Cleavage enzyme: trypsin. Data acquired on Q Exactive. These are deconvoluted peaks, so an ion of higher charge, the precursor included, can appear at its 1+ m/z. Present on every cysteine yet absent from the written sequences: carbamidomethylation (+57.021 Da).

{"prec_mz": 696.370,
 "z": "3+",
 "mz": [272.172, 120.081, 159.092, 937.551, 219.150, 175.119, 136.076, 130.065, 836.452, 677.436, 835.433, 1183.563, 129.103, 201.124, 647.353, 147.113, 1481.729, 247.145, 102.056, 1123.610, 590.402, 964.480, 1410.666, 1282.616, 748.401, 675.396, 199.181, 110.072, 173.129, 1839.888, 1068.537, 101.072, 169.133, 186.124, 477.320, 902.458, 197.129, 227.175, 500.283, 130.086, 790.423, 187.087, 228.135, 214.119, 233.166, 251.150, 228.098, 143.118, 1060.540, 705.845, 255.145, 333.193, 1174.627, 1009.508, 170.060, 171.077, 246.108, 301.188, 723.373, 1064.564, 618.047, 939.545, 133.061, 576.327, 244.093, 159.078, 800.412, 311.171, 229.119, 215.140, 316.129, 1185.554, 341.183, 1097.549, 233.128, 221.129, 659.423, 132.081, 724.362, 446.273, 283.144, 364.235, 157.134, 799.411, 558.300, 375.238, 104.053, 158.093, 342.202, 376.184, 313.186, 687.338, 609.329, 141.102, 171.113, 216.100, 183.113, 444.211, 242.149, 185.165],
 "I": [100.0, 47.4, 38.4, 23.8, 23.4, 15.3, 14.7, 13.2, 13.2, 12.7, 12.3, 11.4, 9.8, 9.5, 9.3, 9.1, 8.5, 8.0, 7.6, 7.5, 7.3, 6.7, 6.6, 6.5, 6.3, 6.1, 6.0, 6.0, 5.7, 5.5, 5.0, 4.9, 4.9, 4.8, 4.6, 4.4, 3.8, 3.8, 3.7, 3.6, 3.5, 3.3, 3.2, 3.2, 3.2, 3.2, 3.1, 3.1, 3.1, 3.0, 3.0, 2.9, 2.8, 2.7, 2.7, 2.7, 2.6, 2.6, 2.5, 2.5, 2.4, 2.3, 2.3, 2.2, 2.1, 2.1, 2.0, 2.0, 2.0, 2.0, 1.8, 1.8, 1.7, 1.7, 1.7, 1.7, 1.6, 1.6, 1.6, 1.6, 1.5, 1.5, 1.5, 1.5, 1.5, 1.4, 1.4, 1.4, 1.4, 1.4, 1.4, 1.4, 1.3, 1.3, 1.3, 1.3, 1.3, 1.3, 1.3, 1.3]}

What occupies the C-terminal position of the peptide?
Arginine (R)

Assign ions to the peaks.
272.172 is y2+, 120.081 is imm F, 159.092 is imm W, 937.551 is b8+, 175.119 is y1+, 136.076 is imm Y, 677.436 is b6+, 835.433 is y7+, 201.124 is int LS, 647.353 is y5+, 102.056 is imm E, 590.402 is b5+, 964.480 is y8+, 1410.666 is y11+, 748.401 is y6+, 199.181 is a2+, 110.072 is imm H, 173.129 is int LS-CO, 477.320 is b4+, 227.175 is b2+, 500.283 is y4+, 251.150 is int LH, 705.845 is y11++, 255.145 is y2-NH3+, 229.119 is int ID, 316.129 is int WE, 659.423 is b6-H2O+, 364.235 is int ILH, 158.093 is y1-NH3+, 183.113 is int LS-H2O

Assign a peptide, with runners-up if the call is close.
IILHLSPYWESTFIDPR
Certainty: confident, 99%